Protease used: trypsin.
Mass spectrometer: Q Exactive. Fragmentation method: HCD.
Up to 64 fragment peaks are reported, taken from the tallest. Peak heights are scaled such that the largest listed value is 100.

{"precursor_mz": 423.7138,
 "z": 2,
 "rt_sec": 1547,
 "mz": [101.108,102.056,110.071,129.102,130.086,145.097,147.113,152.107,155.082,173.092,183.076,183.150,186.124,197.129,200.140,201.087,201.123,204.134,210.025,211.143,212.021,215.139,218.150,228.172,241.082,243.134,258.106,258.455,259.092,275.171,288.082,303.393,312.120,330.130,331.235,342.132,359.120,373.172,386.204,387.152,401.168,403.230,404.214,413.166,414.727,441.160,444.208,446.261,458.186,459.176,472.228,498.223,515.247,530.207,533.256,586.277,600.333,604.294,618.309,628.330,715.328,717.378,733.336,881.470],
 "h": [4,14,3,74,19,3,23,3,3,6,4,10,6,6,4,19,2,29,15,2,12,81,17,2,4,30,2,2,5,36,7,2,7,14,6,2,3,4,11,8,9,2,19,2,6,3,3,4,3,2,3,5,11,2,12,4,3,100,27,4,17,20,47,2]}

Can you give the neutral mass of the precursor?
845.413 Da, which is the difference m/z − 1.00728 multiplied by 2.

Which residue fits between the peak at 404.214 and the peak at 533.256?
The peaks are 129.042 apart, matching glutamate (E) with residue mass 129.043.

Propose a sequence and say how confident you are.
LEAEEAGK [very high]

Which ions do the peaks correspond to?
101.11	imm. K
102.06	imm. E
129.10	y1-H2O
130.09	y1-NH3
147.11	y1
173.09	int EA-CO
183.08	int EA-H2O
186.12	y2-H2O
201.09	int EA
204.13	y2
215.14	a2
241.08	int EE-H2O
243.13	b2
259.09	int EE
275.17	y3
312.12	int EAE-H2O
330.13	int EAE
386.20	y4-H2O
387.15	int EEAG
401.17	int AEEA
404.21	y4
515.25	y5-H2O
533.26	y5
604.29	y6
715.33	y7-H2O
733.34	y7
Probably mixed in: KVGDDIAK (2+, m/z 423.24): y2 218.15, b2 228.17, y3 331.24, y4 446.26, y6 618.31, b6 628.33, y7 717.38